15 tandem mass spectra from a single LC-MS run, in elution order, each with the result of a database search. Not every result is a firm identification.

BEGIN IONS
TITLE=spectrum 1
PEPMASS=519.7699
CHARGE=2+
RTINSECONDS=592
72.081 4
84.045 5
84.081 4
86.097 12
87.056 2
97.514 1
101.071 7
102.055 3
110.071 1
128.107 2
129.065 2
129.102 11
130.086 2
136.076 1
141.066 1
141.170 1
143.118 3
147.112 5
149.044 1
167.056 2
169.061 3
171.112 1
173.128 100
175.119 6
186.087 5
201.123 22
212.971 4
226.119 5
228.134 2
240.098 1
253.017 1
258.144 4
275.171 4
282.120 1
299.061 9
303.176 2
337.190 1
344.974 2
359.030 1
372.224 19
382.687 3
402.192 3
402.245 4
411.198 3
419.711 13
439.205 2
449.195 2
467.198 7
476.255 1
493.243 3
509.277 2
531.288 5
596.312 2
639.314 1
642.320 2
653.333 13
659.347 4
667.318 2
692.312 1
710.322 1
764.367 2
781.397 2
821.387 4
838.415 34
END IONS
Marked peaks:
84.045,imm(Q-NH3)
84.081,imm(K-NH3)
86.097,imm(L/I)
101.071,imm(Q)
110.071,imm(H)
129.102,y1-H2O
130.086,y1-NH3
143.118,int. IG-CO
147.112,y1
171.112,int. IG
173.128,a2
186.087,int. GQ
201.123,b2
226.119,int. PQ
258.144,b3
275.171,y2
282.120,int. GSH
372.224,y3
382.687,b8 2+
411.198,y8-NH3 2+
419.711,y8 2+
476.255,y9 2+
509.277,y4
596.312,y5
653.333,y6
667.318,b7
764.367,b8
781.397,y7
821.387,y8-NH3
838.415,y8
Candidates, best first:
1) SIGQGSHPQK - 0.99
Mods: none
Theoretical neutral mass: 1037.5254 Da
Taxon: Bos taurus

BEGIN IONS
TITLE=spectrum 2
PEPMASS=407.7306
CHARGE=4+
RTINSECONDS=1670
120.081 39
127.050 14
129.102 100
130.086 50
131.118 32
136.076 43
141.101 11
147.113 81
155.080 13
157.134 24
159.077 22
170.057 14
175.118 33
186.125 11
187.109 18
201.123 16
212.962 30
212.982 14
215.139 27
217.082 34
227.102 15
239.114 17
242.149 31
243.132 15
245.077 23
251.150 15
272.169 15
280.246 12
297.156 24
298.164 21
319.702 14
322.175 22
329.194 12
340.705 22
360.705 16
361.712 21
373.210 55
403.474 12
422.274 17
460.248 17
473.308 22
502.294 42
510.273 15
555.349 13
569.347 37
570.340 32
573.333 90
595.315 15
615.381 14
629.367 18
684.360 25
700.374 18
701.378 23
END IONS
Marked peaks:
129.102,y1-H2O
130.086,y1-NH3
147.113,y1
187.109,y3 2+
239.114,b2
297.156,int. QAP
298.164,b5 2+
360.705,y6 2+
373.210,y3
460.248,y8 2+
510.273,y4
595.315,b5
Candidates, best first:
1) THKLDIQAPLHPEK selected as M+1 - 0.99
Mods: none
Theoretical neutral mass: 1625.8889 Da
Taxon: Bos taurus

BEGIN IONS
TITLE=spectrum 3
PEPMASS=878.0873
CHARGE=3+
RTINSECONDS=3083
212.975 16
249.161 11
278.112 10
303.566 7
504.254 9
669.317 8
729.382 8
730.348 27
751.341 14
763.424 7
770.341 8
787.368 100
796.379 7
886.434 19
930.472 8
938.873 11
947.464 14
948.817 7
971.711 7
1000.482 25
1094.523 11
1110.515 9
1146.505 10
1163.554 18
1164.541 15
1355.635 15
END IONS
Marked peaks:
249.161,a2
278.112,int. YN
504.254,y4
730.348,y6
751.341,b6
770.341,y7-NH3
787.368,y7
886.434,y8
947.464,b8
1000.482,y9
1110.515,b9
1146.505,y10-NH3
1163.554,y10
1355.635,b12
Candidates, best first:
1) LYQAM[+15.9949]QPVYTSGIYNVGPENQSR selected as M+1 - 0.90
Mods: oxidation on M5
Theoretical neutral mass: 2630.2435 Da
Taxon: Bos taurus

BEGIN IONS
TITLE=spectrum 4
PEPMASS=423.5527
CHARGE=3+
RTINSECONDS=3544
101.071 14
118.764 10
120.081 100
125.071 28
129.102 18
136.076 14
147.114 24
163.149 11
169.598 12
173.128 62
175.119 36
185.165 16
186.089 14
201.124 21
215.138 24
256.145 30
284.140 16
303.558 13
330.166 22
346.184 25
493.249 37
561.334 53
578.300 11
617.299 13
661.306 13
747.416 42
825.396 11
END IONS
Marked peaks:
101.071,imm(Q)
120.081,imm(F)
173.128,a2
175.119,y1
186.089,int. GQ
201.124,b2
330.166,b3
346.184,y3
493.249,y4
661.306,y6-NH3
825.396,y7
Candidates, best first:
1) SIEIFGQFNGR selected as M+1 - 0.99
Mods: none
Theoretical neutral mass: 1266.6357 Da
Taxon: Bos taurus

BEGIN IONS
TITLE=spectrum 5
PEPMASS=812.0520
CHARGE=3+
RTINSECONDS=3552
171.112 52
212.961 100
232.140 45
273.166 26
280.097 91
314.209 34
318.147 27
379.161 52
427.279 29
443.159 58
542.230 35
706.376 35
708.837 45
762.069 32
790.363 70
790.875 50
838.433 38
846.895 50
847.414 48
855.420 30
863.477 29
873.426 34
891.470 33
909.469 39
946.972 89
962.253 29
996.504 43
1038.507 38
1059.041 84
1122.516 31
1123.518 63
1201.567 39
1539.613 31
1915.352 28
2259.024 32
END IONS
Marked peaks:
280.097,b2
314.209,int. SLI
379.161,int. YTN
443.159,b3
542.230,b4
708.837,y12 2+
790.363,y13 2+
838.433,y7
855.420,b7
891.470,y8-H2O
909.469,y8
946.972,y16 2+
996.504,y17 2+
1038.507,y9
1201.567,y10
Candidates, best first:
1) C[+47.9847]KYVSLIYTNYEAGKEDYVK - 0.75
2) none of these - 0.25

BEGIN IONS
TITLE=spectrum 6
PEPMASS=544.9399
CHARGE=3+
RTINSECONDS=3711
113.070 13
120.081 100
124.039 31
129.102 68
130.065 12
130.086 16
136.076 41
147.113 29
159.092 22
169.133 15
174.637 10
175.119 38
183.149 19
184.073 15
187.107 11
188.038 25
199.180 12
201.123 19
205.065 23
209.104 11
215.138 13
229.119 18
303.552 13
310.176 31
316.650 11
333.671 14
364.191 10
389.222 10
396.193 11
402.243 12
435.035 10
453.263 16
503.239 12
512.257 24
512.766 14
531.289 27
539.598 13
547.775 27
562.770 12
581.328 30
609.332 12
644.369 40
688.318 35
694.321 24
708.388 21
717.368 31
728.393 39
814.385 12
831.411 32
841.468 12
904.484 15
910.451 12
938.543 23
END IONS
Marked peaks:
120.081,imm(F)
159.092,imm(W)
175.119,y1
209.104,b2
402.243,y3
503.239,b4
531.289,y4
688.318,b6
717.368,y5
814.385,y6-NH3
831.411,y6
Candidates, best first:
1) HAFFQGLNWENIR selected as M+1 - 0.99
Mods: none
Theoretical neutral mass: 1630.8005 Da
Taxon: Bos taurus

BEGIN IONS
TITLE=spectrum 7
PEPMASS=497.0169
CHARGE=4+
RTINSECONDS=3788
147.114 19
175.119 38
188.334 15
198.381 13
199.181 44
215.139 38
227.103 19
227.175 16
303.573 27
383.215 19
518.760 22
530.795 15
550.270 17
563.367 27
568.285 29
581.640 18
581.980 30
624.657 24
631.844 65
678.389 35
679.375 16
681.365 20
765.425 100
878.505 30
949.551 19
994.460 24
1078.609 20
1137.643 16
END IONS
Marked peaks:
175.119,y1
227.103,int. PE
383.215,y6 2+
518.760,b9 2+
530.795,y9-H2O 2+
563.367,y4
581.980,y15 3+
624.657,y16 3+
678.389,y5
681.365,b6
765.425,y6
878.505,y7
949.551,y8
1078.609,y9
Candidates, best first:
1) IQARPN[+0.9840]PEEALSDFLKR - 0.55
2) IQ[+0.9840]ARPNPEEALSDFLKR - 0.40
Too few site-determining ions to place the modification firmly.
Taxon: Bos taurus

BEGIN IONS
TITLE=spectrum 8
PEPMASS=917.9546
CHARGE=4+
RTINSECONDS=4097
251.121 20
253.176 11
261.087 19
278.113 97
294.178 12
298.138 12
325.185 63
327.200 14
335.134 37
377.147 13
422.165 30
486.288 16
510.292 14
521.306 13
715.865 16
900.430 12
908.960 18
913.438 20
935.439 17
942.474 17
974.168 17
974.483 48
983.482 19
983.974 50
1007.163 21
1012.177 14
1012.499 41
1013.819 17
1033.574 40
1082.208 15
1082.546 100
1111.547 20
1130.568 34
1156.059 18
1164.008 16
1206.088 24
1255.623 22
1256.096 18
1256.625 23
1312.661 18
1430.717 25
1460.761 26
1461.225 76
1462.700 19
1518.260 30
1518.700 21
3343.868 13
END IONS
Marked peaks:
261.087,b2-NH3
278.113,b2
294.178,y2
298.138,int. PAE
325.185,int. PIN
327.200,int. TKP
335.134,b3
422.165,b4
510.292,int. PAELV
521.306,y4
935.439,y16 2+
974.483,y26 3+
983.974,y17 2+
1012.499,y27 3+
1033.574,y8
1082.546,y29 3+
1111.547,y30 3+
1130.568,y31 3+
1156.059,y20 2+
1255.623,b12
1256.096,y22 2+
1256.625,b12 M+1
1312.661,y23 2+
1461.225,y26 2+
1518.260,y27 2+
Candidates, best first:
1) NYGSPINPAELVTDTKPTSSSDETQ[+0.9840]PTKWNIFK selected as M+2 - 0.80
2) none of these - 0.20

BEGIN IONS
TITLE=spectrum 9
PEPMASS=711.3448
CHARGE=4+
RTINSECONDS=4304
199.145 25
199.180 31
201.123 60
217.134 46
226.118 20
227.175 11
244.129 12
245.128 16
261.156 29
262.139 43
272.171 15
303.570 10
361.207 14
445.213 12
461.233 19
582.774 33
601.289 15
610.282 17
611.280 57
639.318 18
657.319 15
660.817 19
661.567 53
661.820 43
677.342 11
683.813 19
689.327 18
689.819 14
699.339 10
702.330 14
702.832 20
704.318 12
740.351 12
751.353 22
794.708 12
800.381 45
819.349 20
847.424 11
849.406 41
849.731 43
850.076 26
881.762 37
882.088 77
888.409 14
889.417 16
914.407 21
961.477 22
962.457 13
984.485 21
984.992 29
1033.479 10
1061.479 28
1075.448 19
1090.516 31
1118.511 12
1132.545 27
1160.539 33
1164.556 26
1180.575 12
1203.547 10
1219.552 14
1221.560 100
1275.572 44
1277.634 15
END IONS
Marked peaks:
199.145,b2
244.129,y2-NH3
261.156,y2
461.233,y4
610.282,y11 2+
677.342,int. PFFER
683.813,y12 2+
704.318,y6
740.351,y13 2+
794.708,b20 3+
819.349,y7
849.731,y21 3+
882.088,y22 3+
1061.479,y9
1118.511,y10
1219.552,y11
Candidates, best first:
1) VVPFFERPDFQ[+0.9840]LFTGNKDQDAENK - 0.60
2) VVPFFERPDFQLFTGNKDQDAENK selected as M+1 - 0.20
3) none of these - 0.20
Either deamidation, or the instrument picked a heavier isotope.

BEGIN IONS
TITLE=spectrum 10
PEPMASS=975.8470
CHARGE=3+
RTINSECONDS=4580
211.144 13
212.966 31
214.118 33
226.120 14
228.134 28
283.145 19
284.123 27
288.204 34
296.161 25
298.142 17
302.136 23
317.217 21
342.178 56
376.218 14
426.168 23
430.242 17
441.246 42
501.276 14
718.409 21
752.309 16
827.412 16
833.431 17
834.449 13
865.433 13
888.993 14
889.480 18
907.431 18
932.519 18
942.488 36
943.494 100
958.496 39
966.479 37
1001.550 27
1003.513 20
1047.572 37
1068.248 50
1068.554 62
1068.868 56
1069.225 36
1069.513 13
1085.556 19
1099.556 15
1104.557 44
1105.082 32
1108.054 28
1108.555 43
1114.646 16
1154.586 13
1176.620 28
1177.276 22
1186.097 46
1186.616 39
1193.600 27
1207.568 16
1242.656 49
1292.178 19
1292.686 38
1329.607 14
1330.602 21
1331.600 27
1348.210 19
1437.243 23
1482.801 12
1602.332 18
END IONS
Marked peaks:
214.118,b2
317.217,y3
342.178,b3
441.246,b4
501.276,y9 2+
888.993,y16 2+
932.519,y17 2+
1001.550,y9
1114.646,y10
1186.097,y21 2+
1242.656,y22 2+
1292.178,y23 2+
1292.686,y23 2+ M+1
Candidates, best first:
1) NVQVLYSEQSPLSHDLILNLTQDGIK selected as M+1 - 0.75
2) NVQVLYSEQ[+0.9840]SPLSHDLILNLTQDGIK - 0.10
Either deamidation, or the instrument picked a heavier isotope.

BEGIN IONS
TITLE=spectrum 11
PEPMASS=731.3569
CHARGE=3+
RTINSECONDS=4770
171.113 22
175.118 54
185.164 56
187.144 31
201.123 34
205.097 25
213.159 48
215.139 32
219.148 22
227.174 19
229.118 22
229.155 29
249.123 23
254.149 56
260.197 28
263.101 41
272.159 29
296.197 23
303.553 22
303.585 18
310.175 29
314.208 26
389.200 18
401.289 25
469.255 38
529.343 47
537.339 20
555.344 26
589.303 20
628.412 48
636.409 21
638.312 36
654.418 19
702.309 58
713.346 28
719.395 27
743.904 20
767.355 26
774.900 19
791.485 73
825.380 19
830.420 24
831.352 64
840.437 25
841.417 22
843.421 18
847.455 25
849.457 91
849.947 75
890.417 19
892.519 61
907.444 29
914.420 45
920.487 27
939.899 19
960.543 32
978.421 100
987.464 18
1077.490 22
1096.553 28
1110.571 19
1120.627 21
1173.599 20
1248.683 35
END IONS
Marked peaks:
254.149,b3-H2O
272.159,b3
296.197,int. SLL-H2O
310.175,y2
314.208,int. SLL
537.339,b6-H2O
555.344,b6
636.409,b7-H2O
638.312,y6-CH4SO
654.418,b7
702.309,y6
767.355,y7-CH4SO
831.352,y7
914.420,y8-CH4SO
978.421,y8
1077.490,y9
1096.553,b11-H2O
Candidates, best first:
1) ASLLGLVEDSEVFESM[+15.9949]SAYK selected as M+1 - 0.90
Mods: oxidation on M16
Theoretical neutral mass: 2190.0402 Da
Taxon: Bos taurus

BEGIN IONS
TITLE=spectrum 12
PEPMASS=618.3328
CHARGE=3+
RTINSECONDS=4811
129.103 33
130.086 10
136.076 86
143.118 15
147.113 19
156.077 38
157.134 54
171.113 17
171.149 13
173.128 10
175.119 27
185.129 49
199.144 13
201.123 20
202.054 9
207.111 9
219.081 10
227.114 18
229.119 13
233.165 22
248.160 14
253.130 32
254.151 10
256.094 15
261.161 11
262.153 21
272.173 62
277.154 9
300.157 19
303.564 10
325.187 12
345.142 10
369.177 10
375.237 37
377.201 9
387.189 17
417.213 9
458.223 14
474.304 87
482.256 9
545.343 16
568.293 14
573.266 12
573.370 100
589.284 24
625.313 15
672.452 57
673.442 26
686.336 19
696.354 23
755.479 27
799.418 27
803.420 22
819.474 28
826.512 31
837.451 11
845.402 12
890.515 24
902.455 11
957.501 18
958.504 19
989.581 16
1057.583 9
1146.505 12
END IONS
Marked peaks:
136.076,imm(Y)
157.134,a2
171.149,int. VV-CO
173.128,int. LS-CO
175.119,y1
185.129,b2
199.144,int. VV
201.123,int. LS
219.081,int. AM[+15.9949]
229.119,int. ID
262.153,y2
277.154,int. LY
300.157,b3
345.142,int. ADSA
369.177,b4-H2O
375.237,y3
387.189,b4
458.223,b5
474.304,y4
573.370,y5
672.452,y6
686.336,b7
755.479,y7-CH4SO
799.418,b8
819.474,y7
826.512,y8-CH4SO
890.515,y8
989.581,y9-CH4SO
Candidates, best first:
1) LADSAIDLYAM[+15.9949]VVVLSR selected as M+1 - 0.99
Mods: oxidation on M11
Theoretical neutral mass: 1850.9812 Da
Taxon: Bos taurus

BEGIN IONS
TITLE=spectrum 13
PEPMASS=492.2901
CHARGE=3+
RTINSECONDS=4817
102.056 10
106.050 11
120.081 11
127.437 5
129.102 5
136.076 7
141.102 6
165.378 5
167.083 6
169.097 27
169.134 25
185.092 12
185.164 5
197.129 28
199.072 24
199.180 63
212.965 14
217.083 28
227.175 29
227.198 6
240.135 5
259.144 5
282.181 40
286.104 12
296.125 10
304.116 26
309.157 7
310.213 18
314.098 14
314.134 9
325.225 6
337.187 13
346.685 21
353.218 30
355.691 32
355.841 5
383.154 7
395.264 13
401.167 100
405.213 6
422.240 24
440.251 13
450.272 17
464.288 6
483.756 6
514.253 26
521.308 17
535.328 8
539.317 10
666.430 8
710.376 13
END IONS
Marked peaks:
106.050,y1
141.102,int. PA-CO
167.083,int. PS-H2O
169.097,int. PA
169.134,int. VP-CO
185.092,int. PS
197.129,int. VP
199.072,y2-H2O
199.180,a2
217.083,y2
227.175,b2
282.181,int. LPA
286.104,y3-H2O
296.125,int. PSE[-18.0106]
304.116,y3
310.213,int. PVL
353.218,int. PALA
383.154,y4-H2O
395.264,b4
401.167,y4
440.251,int. PALAS
514.253,y5
539.317,int. PALASV
666.430,b7
710.376,y7
Candidates, best first:
1) LLPALASVPVLPSE[-18.0106]S - 0.55
2) LLPALASVPVLPSES[-18.0106] - 0.20
3) LLPALASVPVLPS[-18.0106]ES - 0.10
Too few site-determining ions to place the modification firmly.
Taxon: Bos taurus

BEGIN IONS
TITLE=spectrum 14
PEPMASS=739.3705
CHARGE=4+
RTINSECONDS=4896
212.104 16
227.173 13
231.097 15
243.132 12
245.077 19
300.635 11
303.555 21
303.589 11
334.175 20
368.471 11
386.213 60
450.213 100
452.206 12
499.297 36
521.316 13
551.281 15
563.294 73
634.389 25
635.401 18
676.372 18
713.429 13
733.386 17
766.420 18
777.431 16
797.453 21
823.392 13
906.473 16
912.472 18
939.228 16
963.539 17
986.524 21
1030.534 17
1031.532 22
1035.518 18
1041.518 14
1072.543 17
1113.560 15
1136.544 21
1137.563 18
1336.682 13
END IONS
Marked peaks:
212.104,b2
227.173,int. IL
231.097,int. TE
245.077,int. DE
386.213,y4-CH4SO
450.213,y4
499.297,y5-CH4SO
521.316,b5
563.294,y5
634.389,b6
676.372,y6
713.429,y7-CH4SO
777.431,y7
797.453,b7
906.473,y8
912.472,b8
1035.518,y9
1041.518,b9
1136.544,y10
1336.682,y12
Candidates, best first:
1) NPPVILYDEATSSLDSITEETILGAM[+15.9949]R selected as M+3 - 0.99
Mods: oxidation on M26
Theoretical neutral mass: 2950.4481 Da
Taxon: Bos taurus

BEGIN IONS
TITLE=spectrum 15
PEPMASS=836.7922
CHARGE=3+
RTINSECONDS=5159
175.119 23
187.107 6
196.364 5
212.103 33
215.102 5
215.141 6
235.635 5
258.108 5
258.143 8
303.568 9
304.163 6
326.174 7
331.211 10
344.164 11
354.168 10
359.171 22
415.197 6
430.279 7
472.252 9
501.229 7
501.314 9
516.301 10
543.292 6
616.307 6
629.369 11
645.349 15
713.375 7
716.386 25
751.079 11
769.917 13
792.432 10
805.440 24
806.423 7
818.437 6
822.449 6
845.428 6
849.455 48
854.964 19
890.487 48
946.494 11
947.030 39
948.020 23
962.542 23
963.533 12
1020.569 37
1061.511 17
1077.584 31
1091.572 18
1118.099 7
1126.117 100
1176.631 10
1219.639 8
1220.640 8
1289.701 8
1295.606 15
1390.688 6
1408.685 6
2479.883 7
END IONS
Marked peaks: none made
Candidates, best first: unassigned

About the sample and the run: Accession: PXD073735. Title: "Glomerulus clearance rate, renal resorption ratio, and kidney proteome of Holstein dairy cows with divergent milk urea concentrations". Organism of origin: Bos taurus. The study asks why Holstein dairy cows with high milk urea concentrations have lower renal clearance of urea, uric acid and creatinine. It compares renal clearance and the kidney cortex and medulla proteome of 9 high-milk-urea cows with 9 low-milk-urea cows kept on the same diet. Recorded for this sample: strain: German Holstein; material: kidney cortex and medulla; medium: total mixed ration, 15% crude protein. Protein cleavage by trypsin. Spectra were acquired on Q Exactive HF.